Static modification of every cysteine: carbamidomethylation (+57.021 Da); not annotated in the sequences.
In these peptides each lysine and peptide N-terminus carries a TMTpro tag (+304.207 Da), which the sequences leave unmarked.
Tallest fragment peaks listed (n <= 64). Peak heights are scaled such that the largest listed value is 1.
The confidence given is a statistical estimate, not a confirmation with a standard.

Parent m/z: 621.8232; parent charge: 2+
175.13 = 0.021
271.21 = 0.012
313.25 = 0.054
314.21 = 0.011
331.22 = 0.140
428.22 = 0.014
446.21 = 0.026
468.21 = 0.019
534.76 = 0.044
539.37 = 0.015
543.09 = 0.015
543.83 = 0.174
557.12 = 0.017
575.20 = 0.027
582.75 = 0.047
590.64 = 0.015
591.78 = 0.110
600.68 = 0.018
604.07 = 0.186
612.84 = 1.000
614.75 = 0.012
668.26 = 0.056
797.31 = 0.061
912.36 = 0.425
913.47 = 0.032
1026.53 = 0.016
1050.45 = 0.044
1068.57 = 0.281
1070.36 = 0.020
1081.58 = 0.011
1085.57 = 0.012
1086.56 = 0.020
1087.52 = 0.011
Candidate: YAEEDRR - 99%
Modified residues: only the fixed ones; Theoretical neutral mass: 1241.6325 Da; Precursor error: -0.5 ppm; Share of listed intensity explained: 75%; Backbone bonds with an ion: 5 of 6; From protein: Stress-70 protein, mitochondrial (Hspa9, P38647); Residues: 568-574; Observed mass: 1241.632 Da
Interpreted peaks:
175.13	y1+
313.25	y2-H2O+
331.22	y2+
446.21	y3+
468.21	b1+
534.76	b6++
575.20	y4+
612.84	precursor-H2O++
668.26	b3+
797.31	b4+
912.36	b5+
913.47	b5+ 13C
1050.45	b6-H2O+
1068.57	b6+

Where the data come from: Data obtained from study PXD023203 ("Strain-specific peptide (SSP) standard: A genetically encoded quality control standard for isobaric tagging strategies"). Material from Mus musculus was analysed. Sample conditions: material: liver; mixed channels: liver from 8 mouse strains (129S1/SvImJ, A/J, C57BL/6J, CAST/EiJ, NOD/ShiLtJ, NZO/HlLtJ, PWK/PhJ, WSB/EiJ). The protease here was trypsin. Mass spectrometer Orbitrap Eclipse, fragmentation CID. Low-resolution MS/MS; allow 0.5 m/z on fragment masses.